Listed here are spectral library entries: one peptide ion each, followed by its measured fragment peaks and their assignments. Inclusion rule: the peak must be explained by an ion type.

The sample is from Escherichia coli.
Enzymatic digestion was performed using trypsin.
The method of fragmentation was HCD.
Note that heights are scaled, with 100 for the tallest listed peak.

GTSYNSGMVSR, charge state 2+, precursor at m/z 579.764
158.092: I = 5 <y1-NH3>
159.076: I = 12 <b2>
175.119: I = 44 <y1>
228.098: I = 24 <b3-H2O>
262.151: I = 13 <y2>
361.222: I = 10 <y3>
492.265: I = 11 <y4>
636.313: I = 72 <y6>
732.353: I = 7 <y7-H2O>
733.330: I = 19 <y7-NH3>
750.356: I = 100 <y7>
896.395: I = 5 <y8-NH3>
913.421: I = 30 <y8>
983.434: I = 5 <y9-NH3>
1000.452: I = 35 <y9>
Certainty: 99%